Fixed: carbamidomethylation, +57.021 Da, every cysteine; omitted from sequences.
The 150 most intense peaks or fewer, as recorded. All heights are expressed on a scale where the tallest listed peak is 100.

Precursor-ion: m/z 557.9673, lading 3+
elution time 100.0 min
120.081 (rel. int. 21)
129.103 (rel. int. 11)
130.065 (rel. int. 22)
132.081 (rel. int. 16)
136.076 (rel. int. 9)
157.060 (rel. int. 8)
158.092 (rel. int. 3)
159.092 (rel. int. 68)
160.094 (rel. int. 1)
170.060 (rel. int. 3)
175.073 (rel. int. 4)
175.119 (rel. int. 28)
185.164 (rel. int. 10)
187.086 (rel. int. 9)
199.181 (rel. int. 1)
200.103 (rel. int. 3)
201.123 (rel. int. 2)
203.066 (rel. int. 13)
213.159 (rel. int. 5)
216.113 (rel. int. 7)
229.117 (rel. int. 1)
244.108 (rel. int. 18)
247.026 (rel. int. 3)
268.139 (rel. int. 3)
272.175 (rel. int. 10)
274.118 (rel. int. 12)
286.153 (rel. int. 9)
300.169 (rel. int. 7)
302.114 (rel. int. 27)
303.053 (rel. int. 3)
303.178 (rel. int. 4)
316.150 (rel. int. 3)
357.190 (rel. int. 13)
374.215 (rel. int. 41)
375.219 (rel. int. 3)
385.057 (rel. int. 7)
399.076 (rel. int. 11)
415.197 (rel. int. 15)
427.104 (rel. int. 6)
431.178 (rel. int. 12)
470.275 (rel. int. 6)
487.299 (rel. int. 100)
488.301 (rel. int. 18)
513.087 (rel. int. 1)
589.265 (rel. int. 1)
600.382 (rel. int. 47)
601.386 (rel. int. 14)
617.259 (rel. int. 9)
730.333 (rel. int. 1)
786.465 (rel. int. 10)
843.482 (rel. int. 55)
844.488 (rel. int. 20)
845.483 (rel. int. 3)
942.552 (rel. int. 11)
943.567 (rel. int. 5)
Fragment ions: 175.119 [y_1 +R], 303.178 [y_2 +Q], 374.215 [y_3 +A], 487.299 [y_4 +L], 600.382 [y_5 +I], 786.465 [y_6 +W], 843.482 [y_7 +G], 942.552 [y_8 +V], 203.066 [b_2 +SD], 316.150 [b_3 +I], 431.178 [b_4 +D], 617.259 [b_5 +W], 158.092 [y_1-NH3], 286.153 [y_2-NH3], 357.190 [y_3-NH3], 470.275 [y_4-NH3], 175.073 [a_2], 589.265 [a_5], 185.164 [internal LV-CO], 200.103 [internal AQ], 201.123 [internal DI-CO], 213.159 [internal LV], 216.113 [internal GW-CO], 229.117 [internal DI], 244.108 [internal GW], 272.175 [internal WL-CO], 274.118 [internal DW-CO], 300.169 [internal WL], 302.114 [internal DW], 415.197 [internal IDW], 159.092 [Imm-W], 160.094 [Imm-W iso1], 375.219 [y_3 iso1], 488.301 [y_4 iso1], 601.386 [y_5 iso1], 844.488 [y_7 iso1]
Best candidate: SDIDWLVGWILAQR
Certainty: 0.99
PTMs: none; Molecular formula: C78H118N20O21; Calculated monoisotopic mass: 1670.8780 Da; Explained intensity: 81%; Order not shown by the fragments: S1-D2

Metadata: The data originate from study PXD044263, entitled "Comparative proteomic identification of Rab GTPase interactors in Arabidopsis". Source species: Arabidopsis thaliana. Proteolytic enzyme: trypsin. Instrument used: Q Exactive.